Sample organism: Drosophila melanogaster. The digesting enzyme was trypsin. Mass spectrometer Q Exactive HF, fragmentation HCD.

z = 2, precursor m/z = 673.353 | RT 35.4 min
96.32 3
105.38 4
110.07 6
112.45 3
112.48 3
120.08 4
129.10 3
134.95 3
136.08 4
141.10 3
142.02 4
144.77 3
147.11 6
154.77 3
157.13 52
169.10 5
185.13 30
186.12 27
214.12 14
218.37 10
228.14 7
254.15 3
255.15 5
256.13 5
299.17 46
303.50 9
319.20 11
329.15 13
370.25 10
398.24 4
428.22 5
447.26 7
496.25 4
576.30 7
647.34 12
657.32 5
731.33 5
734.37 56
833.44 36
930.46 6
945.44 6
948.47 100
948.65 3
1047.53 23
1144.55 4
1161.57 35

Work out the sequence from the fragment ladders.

A precursor at m/z 673.353 with charge 2+ means a neutral mass of 1344.691 Da.

y ladder, read from the C-terminal end, beginning with water plus a proton (19.018):
y1 147.11: +128.09 = K
y3 319.20: +172.09 = maybe A + T; order not shown
y4 447.26: +128.06 = Q
y5 576.30: +129.04 = E
y6 647.34: +71.04 = A
y7 734.37: +87.03 = S
y8 833.44: +99.07 = V
y9 948.47: +115.03 = D
y10 1047.53: +99.06 = V
y11 1161.57: +114.04 = N
End of the y ladder to MH+: 184.13 = maybe A + L/I; order not shown

The b series is read from the N-terminus and starts from a proton (1.007):
b2 185.13: +184.12 = maybe A + L/I; order not shown
b3 299.17: +114.04 = N
b4 398.24: +99.07 = V

The steps fix [gap 184.12]NVDVSAEQ[gap 172.09]K, where a mass stands for residues that they leave open.

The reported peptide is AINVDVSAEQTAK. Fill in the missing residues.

184.12: AI, 184.121 by calculation
172.09: TA, 172.085 by calculation
Peptide mass: 1344.689 Da (calculated).

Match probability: 99%
Fragment assignments:
129.10 → y1-H2O
147.11 → y1
157.13 → a2
185.13 → b2
186.12 → internal NV-CO
214.12 → internal NV
228.14 → internal IN
299.17 → b3
319.20 → y3
329.15 → internal NVD
370.25 → a4
398.24 → b4
428.22 → internal NVDV
447.26 → y4
576.30 → y5
647.34 → y6
734.37 → y7
833.44 → y8
930.46 → y9-H2O
948.47 → y9
1047.53 → y10
1144.55 → y11-NH3
1161.57 → y11